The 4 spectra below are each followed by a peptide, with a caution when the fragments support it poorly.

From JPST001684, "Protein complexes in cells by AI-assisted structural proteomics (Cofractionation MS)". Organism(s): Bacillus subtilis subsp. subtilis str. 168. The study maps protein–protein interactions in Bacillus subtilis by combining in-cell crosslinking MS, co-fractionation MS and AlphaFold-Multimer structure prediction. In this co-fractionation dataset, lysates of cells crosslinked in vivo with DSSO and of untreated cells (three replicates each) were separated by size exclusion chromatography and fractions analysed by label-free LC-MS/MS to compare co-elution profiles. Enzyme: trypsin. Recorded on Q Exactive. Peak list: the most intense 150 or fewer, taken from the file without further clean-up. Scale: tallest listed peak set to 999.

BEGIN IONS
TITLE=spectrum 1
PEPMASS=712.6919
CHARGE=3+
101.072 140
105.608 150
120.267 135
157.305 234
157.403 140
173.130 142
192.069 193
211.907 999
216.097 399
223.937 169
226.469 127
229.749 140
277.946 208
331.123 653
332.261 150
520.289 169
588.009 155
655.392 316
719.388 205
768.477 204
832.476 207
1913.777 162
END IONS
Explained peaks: 520.289 = y4, 719.388 = y6, 832.476 = y7, 216.097 = b2, 331.123 = b3, 101.072 = imm Q
Possible peptides:
#1 TNDVAGDGTTTATVLAQAM[Oxidation]IR[Methyl]	40%
#2 another sequence or form	60%

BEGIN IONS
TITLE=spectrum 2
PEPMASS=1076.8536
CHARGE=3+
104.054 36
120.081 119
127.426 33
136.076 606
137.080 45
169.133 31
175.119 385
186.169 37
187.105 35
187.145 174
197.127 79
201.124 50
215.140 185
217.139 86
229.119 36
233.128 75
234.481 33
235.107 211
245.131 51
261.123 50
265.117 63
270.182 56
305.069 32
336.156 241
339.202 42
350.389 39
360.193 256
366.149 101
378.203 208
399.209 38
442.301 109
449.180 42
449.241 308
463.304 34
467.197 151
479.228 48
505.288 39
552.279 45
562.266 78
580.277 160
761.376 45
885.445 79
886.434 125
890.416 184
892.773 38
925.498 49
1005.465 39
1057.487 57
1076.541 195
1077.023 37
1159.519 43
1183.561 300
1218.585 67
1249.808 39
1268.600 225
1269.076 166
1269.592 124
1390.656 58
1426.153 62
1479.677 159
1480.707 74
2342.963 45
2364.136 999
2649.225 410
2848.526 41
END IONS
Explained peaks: 175.119 = y1, 761.376 = y7, 890.416 = y8, 1005.465 = y9, 1479.677 = y13, 2364.136 = y21, 1268.600 = y23++, 2649.225 = y24, 1390.656 = y25++, 1426.153 = y26++, 215.140 = b2, 378.203 = b3, 449.241 = b4, 580.277 = b5, 197.127 = b2-H2O, 360.193 = b3-H2O, 562.266 = b5-H2O, 187.145 = a2, 201.124 = int. IS, 217.139 = int. MI-CO, 229.119 = int. LD, 235.107 = int. YA, 245.131 = int. MI, 265.117 = int. TY, 336.156 = int. TYA, 366.149 = int. YAM, 467.197 = int. TYAM, 479.228 = int. YAMI, 104.054 = imm M, 120.081 = imm F, 136.076 = imm Y, 137.080 = imm Y 13C
Possible peptides:
#1 ITYAMIGDPSQTISRN[Deamidated]FDVLDEETGLADR	50%
#2 ITYAMIGDPSQ[Deamidated]TISRNFDVLDEETGLADR	10%
#3 another sequence or form	40%

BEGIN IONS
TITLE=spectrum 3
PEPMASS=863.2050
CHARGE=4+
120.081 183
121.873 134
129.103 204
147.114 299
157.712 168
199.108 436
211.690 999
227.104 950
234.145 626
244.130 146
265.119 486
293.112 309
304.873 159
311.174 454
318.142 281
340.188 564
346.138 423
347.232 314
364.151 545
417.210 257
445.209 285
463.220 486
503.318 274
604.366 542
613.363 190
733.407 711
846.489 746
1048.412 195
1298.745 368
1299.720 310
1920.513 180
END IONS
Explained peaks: 147.114 = y1, 234.145 = y2, 347.232 = y3, 503.318 = y5, 604.366 = y6, 733.407 = y7, 846.489 = y8, 1298.745 = y12, 293.112 = b2, 364.151 = b3, 463.220 = b4, 129.103 = y1-H2O, 346.138 = b3-H2O, 445.209 = b4-H2O, 265.119 = a2, 199.108 = int. TP, 227.104 = int. PE, 244.130 = int. DK, 340.188 = int. PEL, 120.081 = imm F
Possible peptides:
#1 EYAVVNLDKLN[Deamidated]GFAEGTEVTPELLLETGVISK	70%
#2 EYAVVN[Deamidated]LDKLNGFAEGTEVTPELLLETGVISK	15%
#3 EYAVVNLDKLNGFAEGTEVTPELLLETGVISK at M+1	5%

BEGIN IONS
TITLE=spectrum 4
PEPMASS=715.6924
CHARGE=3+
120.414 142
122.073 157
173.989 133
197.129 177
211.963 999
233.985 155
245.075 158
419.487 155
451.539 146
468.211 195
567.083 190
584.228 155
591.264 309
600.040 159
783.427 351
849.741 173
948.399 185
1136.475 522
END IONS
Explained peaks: 591.264 = y5, 948.399 = y8, 1136.475 = y10, 783.427 = b7, 468.211 = b4-H2O
Possible peptides:
#1 ELQDIIAILGMDELGE[Methyl]EDK	15%
#2 ELQDIIAILGMDELGEE[Methyl]DK	15%
#3 ELQDIIAILGMDELGEED[Methyl]K	5%
#4 another sequence or form	65%